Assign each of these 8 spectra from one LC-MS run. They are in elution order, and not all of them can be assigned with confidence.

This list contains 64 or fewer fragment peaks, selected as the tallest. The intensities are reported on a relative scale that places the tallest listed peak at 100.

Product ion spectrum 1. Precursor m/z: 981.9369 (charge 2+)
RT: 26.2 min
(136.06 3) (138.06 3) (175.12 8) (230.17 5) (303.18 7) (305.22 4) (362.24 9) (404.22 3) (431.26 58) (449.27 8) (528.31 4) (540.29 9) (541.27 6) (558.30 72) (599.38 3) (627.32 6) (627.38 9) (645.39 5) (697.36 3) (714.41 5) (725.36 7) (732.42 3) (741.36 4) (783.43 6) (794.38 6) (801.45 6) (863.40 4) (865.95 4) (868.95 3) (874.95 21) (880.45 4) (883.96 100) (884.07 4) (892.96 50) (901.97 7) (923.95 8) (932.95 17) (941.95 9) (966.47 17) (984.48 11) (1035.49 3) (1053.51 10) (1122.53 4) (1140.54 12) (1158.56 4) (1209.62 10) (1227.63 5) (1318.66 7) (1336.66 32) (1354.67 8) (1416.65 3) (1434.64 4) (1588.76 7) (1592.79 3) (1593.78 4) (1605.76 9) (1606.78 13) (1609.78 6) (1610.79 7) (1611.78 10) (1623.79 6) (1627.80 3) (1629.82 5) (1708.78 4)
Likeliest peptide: (+304.21)-GS(+79.97)PVSSPQNS(+79.97)PGTQR
Est. probability: 99%
Chemical formula: C68[13C]7H126N22[15N]2O33P2 | Species: Homo sapiens
Fragment ions: 175.12 [y1]; 303.18 [y2]; 404.22 [y3]; 558.30 [y5]; 1434.64 [y13]; 362.24 [b1]; 725.36 [b4]; 540.29 [y5-H2O]; 541.27 [y5-NH3]; 627.32 [y6-H3PO4]; 741.36 [y7-H3PO4]; 966.47 [y9-H3PO4]; 1053.51 [y10-H3PO4]; 1140.54 [y11-H3PO4]; 1336.66 [y13-H3PO4]; 431.26 [b2-H3PO4]; 528.31 [b3-H3PO4]; 627.38 [b4-H3PO4]; 714.41 [b5-H3PO4]; 794.38 [b5-H2O]; 801.45 [b6-H3PO4]; 697.36 [a4]; 932.95 [p-H3PO4^2+]; 305.22 [tag ion]

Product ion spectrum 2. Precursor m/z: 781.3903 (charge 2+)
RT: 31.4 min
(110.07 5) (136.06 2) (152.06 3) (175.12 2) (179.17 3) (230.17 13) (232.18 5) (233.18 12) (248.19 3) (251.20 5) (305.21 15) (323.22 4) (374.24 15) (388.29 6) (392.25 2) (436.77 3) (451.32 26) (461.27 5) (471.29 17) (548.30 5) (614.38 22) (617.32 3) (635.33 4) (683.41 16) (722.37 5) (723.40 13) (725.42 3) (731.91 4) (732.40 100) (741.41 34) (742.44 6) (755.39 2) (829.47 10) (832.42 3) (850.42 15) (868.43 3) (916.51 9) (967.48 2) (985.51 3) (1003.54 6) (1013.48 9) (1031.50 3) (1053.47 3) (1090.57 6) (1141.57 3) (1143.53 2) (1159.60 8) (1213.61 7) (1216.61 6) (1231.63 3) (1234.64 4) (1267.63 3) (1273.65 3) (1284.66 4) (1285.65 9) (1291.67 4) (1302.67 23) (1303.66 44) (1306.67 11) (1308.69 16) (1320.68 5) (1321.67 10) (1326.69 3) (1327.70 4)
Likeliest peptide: (+304.21)-S(+79.97)SSSSQYK(+304.21)
Est. probability: 85%
Other possibilities: (+304.21)-SS(+79.97)SSSQYK(+304.21), 10%
Positional isomers that this scan does not fully resolve.
Chemical formula: C51[13C]14H107N12[15N]4O25P | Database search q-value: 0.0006 | Species: Homo sapiens
Fragment ions (first sequence): 451.32 [y1]; 614.38 [y2]; 742.44 [y3]; 829.47 [y4]; 916.51 [y5]; 1003.54 [y6]; 1090.57 [y7]; 725.42 [y3-NH3]; 461.27 [b2-H3PO4]; 548.30 [b3-H3PO4]; 635.33 [b4-H3PO4]; 722.37 [b5-H3PO4]; 850.42 [b6-H3PO4]; 1013.48 [b7-H3PO4]; 732.40 [p-H3PO4^2+]; 305.21 [tag ion]

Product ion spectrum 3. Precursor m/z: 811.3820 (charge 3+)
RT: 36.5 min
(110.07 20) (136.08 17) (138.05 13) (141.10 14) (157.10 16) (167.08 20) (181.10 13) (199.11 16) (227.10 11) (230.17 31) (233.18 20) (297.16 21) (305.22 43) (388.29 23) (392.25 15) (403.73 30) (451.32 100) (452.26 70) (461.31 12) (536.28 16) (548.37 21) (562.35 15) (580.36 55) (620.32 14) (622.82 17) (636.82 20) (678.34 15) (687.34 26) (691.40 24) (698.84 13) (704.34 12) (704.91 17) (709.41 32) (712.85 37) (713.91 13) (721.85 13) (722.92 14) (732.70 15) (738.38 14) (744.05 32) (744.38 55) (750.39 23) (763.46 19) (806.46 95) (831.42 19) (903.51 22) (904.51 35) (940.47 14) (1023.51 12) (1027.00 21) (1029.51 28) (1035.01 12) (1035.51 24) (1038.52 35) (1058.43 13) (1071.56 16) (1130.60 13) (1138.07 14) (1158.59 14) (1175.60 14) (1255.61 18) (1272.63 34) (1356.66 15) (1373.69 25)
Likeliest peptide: (+304.21)-SSQDGDT(+79.97)PAQASPPEEK(+304.21)
Est. probability: 65%
Other possibilities: (+304.21)-SSQDGDTPAQAS(+79.97)PPEEK(+304.21), 15%; (+304.21)-SS(+79.97)QDGDTPAQASPPEEK(+304.21), 10%
Positional isomers that this scan does not fully resolve.
Species: Homo sapiens
Fragment ions (first sequence): 451.32 [y1]; 580.36 [y2]; 709.41 [y3]; 806.46 [y4]; 403.73 [y4^2+]; 903.51 [y5]; 452.26 [y5^2+]; 392.25 [b1]; 562.35 [y2-H2O]; 691.40 [y3-H2O]; 297.16 [internal-PAQ]; 305.22 [tag ion]

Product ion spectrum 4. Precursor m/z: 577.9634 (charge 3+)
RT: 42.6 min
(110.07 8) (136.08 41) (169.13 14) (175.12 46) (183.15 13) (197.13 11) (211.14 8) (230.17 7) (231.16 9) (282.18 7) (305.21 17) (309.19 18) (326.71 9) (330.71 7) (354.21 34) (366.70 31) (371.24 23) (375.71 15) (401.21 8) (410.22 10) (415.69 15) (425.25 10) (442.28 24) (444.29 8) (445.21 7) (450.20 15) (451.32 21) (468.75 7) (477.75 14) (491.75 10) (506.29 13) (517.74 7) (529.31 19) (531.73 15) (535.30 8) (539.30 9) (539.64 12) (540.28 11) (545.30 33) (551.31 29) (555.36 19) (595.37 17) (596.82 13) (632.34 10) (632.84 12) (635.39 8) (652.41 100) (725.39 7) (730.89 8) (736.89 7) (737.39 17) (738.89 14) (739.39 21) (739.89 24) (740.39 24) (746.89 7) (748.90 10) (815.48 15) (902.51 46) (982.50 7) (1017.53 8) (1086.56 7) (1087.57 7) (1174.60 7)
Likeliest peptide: (+304.21)-RSS(+79.97)DSYPLAPVR
Est. probability: 75%
Other possibilities: (+304.21)-RS(+79.97)SDSYPLAPVR, 20%
Positional isomers that this scan does not fully resolve.
Species: Homo sapiens
Fragment ions (first sequence): 175.12 [y1]; 371.24 [y3]; 442.28 [y4]; 555.36 [y5]; 652.41 [y6]; 326.71 [y6^2+]; 815.48 [y7]; 902.51 [y8]; 1017.53 [y9]; 231.16 [b1^2+]; 415.69 [b4^2+]; 354.21 [y3-NH3]; 425.25 [y4-NH3]; 635.39 [y6-NH3]; 1086.56 [y10-H3PO4]; 309.19 [b3-H3PO4^2+]; 366.70 [b4-H3PO4^2+]; 410.22 [b5-H3PO4^2+]; 450.20 [b5-H2O^2+]; 982.50 [b6-H3PO4]; 491.75 [b6-H3PO4^2+]; 531.73 [b6-H2O^2+]; 540.28 [b7-H3PO4^2+]; 596.82 [b8-H3PO4^2+]; 632.34 [b9-H3PO4^2+]; 545.30 [p-H3PO4^3+]; 169.13 [internal-PV-CO]; 183.15 [internal-PL-CO]; 197.13 [internal-PV]; 211.14 [internal-PL]; 282.18 [internal-PLA]; 136.08 [Imm-Y]; 305.21 [tag ion]; 632.84 [b9-H3PO4^2+ isotope]; 1087.57 [y10-H3PO4 isotope]

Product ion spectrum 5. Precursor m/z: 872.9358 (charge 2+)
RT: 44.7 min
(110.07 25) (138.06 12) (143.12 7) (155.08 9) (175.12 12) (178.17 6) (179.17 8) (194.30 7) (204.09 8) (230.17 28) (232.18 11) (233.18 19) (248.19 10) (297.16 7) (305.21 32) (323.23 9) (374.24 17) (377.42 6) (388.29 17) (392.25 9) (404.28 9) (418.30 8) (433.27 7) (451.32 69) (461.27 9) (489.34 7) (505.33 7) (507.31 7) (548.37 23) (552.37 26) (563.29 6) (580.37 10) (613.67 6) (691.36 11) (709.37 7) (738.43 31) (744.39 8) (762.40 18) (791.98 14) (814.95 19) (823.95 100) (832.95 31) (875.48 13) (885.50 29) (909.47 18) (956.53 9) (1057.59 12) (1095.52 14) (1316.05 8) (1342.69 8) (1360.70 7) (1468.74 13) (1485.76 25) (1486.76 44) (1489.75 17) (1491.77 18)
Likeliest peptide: (+304.21)-SS(+79.97)ETAFGETK(+304.21)
Est. probability: 70%
Other possibilities: (+304.21)-S(+79.97)SETAFGETK(+304.21), 25%
Positional isomers that this scan does not fully resolve.
Species: Homo sapiens
Fragment ions (first sequence): 451.32 [y1]; 552.37 [y2]; 738.43 [y4]; 885.50 [y5]; 956.53 [y6]; 1057.59 [y7]; 392.25 [b1]; 461.27 [b2-H3PO4]; 691.36 [b4-H3PO4]; 762.40 [b5-H3PO4]; 909.47 [b6-H3PO4]; 1095.52 [b8-H3PO4]; 823.95 [p-H3PO4^2+]; 305.21 [tag ion]

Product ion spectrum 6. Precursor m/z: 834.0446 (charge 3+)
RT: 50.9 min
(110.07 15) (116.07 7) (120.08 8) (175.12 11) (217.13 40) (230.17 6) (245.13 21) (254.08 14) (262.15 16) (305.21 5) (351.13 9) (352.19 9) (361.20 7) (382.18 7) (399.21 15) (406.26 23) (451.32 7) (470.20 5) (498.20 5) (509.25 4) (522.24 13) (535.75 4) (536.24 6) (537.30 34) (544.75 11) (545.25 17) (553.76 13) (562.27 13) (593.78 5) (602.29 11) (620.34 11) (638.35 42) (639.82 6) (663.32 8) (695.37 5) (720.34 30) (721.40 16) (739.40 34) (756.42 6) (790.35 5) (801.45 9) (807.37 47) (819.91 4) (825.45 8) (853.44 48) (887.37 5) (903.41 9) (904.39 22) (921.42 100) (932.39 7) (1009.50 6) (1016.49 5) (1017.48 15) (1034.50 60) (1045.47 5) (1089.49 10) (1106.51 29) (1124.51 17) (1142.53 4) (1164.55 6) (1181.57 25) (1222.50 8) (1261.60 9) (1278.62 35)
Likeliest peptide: (+304.21)-TMTTNSS(+79.97)DPFLNSGTYHSR
Est. probability: 55%
Other possibilities: (+304.21)-TMTTNS(+79.97)SDPFLNSGTYHSR, 40%
Positional isomers that this scan does not fully resolve.
Species: Homo sapiens
Fragment ions (first sequence): 175.12 [y1]; 262.15 [y2]; 399.21 [y3]; 562.27 [y4]; 663.32 [y5]; 720.34 [y6]; 807.37 [y7]; 921.42 [y8]; 1034.50 [y9]; 1181.57 [y10]; 1278.62 [y11]; 639.82 [y11^2+]; 406.26 [b1]; 537.30 [b2]; 638.35 [b3]; 739.40 [b4]; 853.44 [b5]; 1222.50 [b8]; 382.18 [y3-NH3]; 545.25 [y4-NH3]; 790.35 [y7-NH3]; 903.41 [y8-H2O]; 904.39 [y8-NH3]; 1016.49 [y9-H2O]; 1017.48 [y9-NH3]; 1164.55 [y10-NH3]; 1261.60 [y11-NH3]; 620.34 [b3-H2O]; 1009.50 [b7-H3PO4]; 1124.51 [b8-H3PO4]; 825.45 [a5]; 217.13 [internal-PF-CO]; 245.13 [internal-PF]; 110.07 [Imm-H]; 120.08 [Imm-F]; 305.21 [tag ion]

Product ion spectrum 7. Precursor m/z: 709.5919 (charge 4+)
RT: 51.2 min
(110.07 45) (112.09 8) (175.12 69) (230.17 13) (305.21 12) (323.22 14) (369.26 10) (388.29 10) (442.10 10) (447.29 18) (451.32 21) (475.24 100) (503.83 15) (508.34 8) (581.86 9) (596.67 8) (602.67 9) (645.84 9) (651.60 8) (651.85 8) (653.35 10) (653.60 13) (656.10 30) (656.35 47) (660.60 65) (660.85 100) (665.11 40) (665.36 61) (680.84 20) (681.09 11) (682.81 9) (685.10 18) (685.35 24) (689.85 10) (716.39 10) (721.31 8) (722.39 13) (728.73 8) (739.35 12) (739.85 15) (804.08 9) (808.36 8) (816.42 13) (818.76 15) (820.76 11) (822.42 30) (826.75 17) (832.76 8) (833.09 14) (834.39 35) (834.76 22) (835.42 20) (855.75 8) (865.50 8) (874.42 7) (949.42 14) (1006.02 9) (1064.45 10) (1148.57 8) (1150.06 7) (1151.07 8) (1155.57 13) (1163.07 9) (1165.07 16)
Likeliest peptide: (+304.21)-K(+304.21)SS(+79.97)ISS(+79.97)ISGRDDLMDYHR
Est. probability: 30%
Other possibilities: (+304.21)-K(+304.21)S(+79.97)SISS(+79.97)ISGRDDLMDYHR, 25%; (+304.21)-K(+304.21)SS(+79.97)IS(+79.97)SISGRDDLMDYHR, 20%; (+304.21)-K(+304.21)S(+79.97)SIS(+79.97)SISGRDDLMDYHR, 20%
Positional isomers that this scan does not fully resolve.
Species: Homo sapiens
Fragment ions (first sequence): 175.12 [y1]; 475.24 [y3]; 721.31 [y5]; 834.39 [y6]; 949.42 [y7]; 1064.45 [y8]; 682.81 [y11^2+]; 739.35 [y12^2+]; 369.26 [b1^2+]; 447.29 [b3-H3PO4^2+]; 503.83 [b4-H3PO4^2+]; 685.10 [p-H3PO4^4+]; 110.07 [Imm-H]; 112.09 [Imm-R-NH3]; 305.21 [tag ion]; 685.35 [p-H3PO4^4+ isotope]; 739.85 [y12^2+ isotope]

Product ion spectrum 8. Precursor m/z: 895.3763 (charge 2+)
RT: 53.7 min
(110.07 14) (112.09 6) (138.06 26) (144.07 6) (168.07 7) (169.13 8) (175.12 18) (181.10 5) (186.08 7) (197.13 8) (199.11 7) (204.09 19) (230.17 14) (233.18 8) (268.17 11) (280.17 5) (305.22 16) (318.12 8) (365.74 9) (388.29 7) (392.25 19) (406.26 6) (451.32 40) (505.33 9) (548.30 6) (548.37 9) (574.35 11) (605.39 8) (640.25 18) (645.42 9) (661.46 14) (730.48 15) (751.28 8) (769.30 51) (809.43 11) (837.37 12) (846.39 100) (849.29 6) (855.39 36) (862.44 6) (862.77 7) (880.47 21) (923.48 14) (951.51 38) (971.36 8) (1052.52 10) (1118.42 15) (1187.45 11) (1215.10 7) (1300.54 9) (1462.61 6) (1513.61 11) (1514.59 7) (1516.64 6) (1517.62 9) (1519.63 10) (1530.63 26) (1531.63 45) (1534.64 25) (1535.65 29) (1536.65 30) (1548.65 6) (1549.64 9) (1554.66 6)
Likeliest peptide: (+304.21)-SLS(+79.97)FSDEMSSC(+57.02)R
Est. probability: 99%
Chemical formula: C63[13C]7H114N17[15N]2O29PS2 | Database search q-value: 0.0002 | Species: Homo sapiens
Fragment ions: 175.12 [y1]; 640.25 [y5]; 769.30 [y6]; 971.36 [y8]; 1118.42 [y9]; 392.25 [b1]; 505.33 [b2]; 318.12 [y2-NH3]; 751.28 [y6-H2O]; 1187.45 [y10-H3PO4]; 1300.54 [y11-H3PO4]; 574.35 [b3-H3PO4]; 923.48 [b6-H3PO4]; 1052.52 [b7-H3PO4]; 846.39 [p-H3PO4^2+]; 112.09 [Imm-R-NH3]; 305.22 [tag ion]

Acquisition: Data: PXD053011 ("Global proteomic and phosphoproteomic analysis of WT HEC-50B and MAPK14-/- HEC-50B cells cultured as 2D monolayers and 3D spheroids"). The sample was obtained from Homo sapiens. Experimental condition: strain: HEC-50B; material: cells; time: 12 days culture; extract: phosphopeptides (Fe-NTA enrichment); mixed conditions: wild type and MAPK14 knockout, 2D monolayer and 3D spheroid; fraction: 3. Proteolysis: trypsin. Mass spectrometer: Orbitrap Exploris 480. Fragmentation method: HCD.